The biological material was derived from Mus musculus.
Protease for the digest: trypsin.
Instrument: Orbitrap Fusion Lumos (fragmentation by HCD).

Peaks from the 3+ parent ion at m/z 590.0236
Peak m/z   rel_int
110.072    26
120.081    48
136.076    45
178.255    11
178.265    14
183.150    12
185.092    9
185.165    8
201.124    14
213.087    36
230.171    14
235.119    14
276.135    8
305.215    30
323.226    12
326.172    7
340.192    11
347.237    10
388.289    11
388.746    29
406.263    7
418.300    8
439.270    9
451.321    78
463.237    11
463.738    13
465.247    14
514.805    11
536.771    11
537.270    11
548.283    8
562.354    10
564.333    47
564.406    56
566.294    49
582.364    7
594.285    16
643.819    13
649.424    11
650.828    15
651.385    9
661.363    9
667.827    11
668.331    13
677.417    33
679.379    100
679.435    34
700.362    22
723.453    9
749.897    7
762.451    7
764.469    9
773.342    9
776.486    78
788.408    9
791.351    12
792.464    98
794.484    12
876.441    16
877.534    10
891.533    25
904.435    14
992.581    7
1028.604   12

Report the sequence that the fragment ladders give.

Precursor neutral mass is 1767.049 Da (m/z 590.0236, charge state 3+).

Here is the y series, read from the C-terminus and starting from water plus a proton (19.018):
y1 451.321: +432.303 = K(+304.21)
y2 564.406: +113.085 = L/I
y3 679.435: +115.029 = D
y4 776.486: +97.051 = P
y5 877.534: +101.048 = T
Final y -> MH+: 890.52 = an unread stretch

The b ladder begins at 1.007 (a proton) and is read from the N-terminus:
b1 465.247: +464.240 = C(+57.02) with the terminal +304.21
b2 566.294: +101.047 = T
b3 679.379: +113.085 = L/I
b4 792.464: +113.085 = L/I
b5 891.533: +99.069 = V
b6 992.581: +101.048 = T

The peptide in the match is (+304.21)-C(+57.02)TLLVTPDLK(+304.21), at 1767.046 Da by calculation. Telling L from I takes more than these masses.

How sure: 99%
Fragment ions: {"y1": 451.321, "y2": 564.406, "y3": 679.435, "y4": 776.486, "y4++": 388.746, "y5": 877.534, "y5++": 439.270, "b1": 465.247, "b2": 566.294, "b3": 679.379, "b4": 792.464, "b5": 891.533, "b6": 992.581, "b2-H2O": 548.283, "b3-H2O": 661.363, "a3": 651.385, "a4": 764.469, "int PD-CO": 185.092, "int VT": 201.124, "int PD": 213.087, "int PDL": 326.172, "intact tag": 305.215}